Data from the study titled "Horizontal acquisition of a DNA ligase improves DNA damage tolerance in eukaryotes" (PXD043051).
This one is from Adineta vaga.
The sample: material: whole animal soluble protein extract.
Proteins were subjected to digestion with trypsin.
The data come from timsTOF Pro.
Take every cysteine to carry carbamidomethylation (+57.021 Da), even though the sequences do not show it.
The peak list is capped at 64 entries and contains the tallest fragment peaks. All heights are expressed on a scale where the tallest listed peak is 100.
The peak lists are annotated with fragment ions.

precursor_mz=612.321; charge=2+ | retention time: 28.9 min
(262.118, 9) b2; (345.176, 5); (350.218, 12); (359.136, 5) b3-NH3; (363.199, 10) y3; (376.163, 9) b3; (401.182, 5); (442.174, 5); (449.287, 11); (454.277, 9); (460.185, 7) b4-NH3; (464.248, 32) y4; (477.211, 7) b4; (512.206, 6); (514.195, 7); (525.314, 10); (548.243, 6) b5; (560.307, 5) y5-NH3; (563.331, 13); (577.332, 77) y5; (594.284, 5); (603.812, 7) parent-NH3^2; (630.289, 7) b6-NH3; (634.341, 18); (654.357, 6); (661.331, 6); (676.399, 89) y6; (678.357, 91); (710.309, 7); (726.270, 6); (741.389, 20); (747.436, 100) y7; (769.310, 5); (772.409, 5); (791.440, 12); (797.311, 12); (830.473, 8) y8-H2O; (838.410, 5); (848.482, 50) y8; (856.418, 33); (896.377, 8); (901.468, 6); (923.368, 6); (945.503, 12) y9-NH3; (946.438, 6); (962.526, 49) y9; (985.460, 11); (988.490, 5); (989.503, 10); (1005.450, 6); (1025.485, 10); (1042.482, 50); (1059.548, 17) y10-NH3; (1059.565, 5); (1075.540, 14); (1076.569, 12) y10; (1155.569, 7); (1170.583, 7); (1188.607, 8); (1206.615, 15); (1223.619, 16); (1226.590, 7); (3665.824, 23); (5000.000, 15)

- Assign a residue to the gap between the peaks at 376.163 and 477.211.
  A difference of 101.048 is observed; it matches threonine (T), residue mass 101.048.

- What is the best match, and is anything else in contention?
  {"FNNTAVLTSTR": "99%"}
Likely also present: HVIVNDLGEDSEAHAVK [z=3] - b3 350.22, b4 449.29, y4 454.28, y5 525.31, b5 563.33, y6 654.36, b6 678.36, y7 741.39, b7 791.44, y8 856.42, y9 985.46, y10 1042.48, y11 1155.57